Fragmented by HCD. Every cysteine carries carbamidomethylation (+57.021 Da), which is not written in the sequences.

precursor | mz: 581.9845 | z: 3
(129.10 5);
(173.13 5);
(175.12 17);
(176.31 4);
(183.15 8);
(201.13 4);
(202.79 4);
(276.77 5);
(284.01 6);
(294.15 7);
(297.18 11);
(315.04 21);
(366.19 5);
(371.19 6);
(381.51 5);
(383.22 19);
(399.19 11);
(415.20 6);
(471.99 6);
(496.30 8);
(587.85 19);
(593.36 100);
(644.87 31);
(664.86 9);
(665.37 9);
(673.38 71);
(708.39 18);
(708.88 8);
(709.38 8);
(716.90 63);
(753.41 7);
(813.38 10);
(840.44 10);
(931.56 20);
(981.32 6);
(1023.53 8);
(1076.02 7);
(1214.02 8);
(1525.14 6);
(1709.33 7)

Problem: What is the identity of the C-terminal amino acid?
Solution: Arginine, R.

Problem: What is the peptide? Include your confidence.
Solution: (pyro)-QSLSGNSRPLQPLAHR
Estimated probability: 99%

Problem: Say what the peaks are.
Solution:
- y5, 593.36
- y12 2+, 673.38
- y11 2+, 644.87
- y8, 931.56
- y3, 383.22
- y10 2+, 587.85
- y13-NH3 2+, 708.39
- y1, 175.12
- b4, 399.19
- y5 2+, 297.18
- b8, 813.38
- y12-NH3 2+ iso1, 665.37
- y12-NH3 2+, 664.86
- b10, 1023.53
- y4, 496.30
- b3-H2O, 294.15
- int. SL-CO, 173.13
- y3-NH3, 366.19
- int. SL, 201.13

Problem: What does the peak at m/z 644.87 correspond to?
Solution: Identity of m/z 644.87: y11 2+ - the last 11 residues (NSRPLQPLAHR), charge 2+.

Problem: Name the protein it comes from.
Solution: Carbonic anhydrase-related protein 11 (CA11, O75493), residues 282 to 297.

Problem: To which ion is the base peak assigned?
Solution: The ion y5 accounts for m/z 593.36: the last 5 residues (PLAHR), charge 1+.